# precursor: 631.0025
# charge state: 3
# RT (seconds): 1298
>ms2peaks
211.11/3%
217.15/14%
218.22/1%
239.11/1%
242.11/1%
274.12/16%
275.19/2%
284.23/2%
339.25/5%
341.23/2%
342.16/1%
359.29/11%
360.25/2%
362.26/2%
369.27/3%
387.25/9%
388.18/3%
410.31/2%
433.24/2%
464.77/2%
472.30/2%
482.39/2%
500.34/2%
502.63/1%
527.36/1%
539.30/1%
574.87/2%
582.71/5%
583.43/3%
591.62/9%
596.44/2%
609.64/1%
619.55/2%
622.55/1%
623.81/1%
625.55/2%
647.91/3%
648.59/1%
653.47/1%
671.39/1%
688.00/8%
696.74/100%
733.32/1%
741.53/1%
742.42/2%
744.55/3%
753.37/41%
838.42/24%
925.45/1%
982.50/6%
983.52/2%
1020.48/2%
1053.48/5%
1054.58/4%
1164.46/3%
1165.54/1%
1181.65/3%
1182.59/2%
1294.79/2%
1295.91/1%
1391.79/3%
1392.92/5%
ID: SEGIIPIQAGSNKYASQK
Estimated probability: 99%
Modifications: none; Calculated monoisotopic mass: 1889.9847 Da; Explained intensity: 74%; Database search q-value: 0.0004; Observed mass: 1889.986 Da; Residues the ladder does not order: S1-E2, Q8-A9, G10-S11, N12-K13, Y14-A15, S16-K18
Assignments:
- y3, 362.26
- y5, 596.44
- y7, 838.42
- y9, 982.50
- y11, 1181.65
- y11(2+), 591.62
- y12(2+), 647.91
- y13, 1391.79
- y13(2+), 696.74
- y13(3+), 464.77
- y14(2+), 753.37
- b2, 217.15
- b3, 274.12
- b4, 387.25
- b5, 500.34
- b4-H2O, 369.27
- a4, 359.29
- a5, 472.30
- b4 M+1, 388.18
- y9 M+1, 983.52
- y11 M+1, 1182.59

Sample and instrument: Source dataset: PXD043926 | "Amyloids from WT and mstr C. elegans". Origin (species): Caenorhabditis elegans. The sample: strain: N2; genotype: wild type; material: whole worms; time: young adult; extract: amyloid enrichment (water-recovered, NaCl-precipitated insoluble fraction). Proteins were digested with trypsin. The peptide ions were fragmented by HCD; the mass spectrometer was Orbitrap Fusion Lumos. Expect fragment mass errors of up to 0.5 m/z.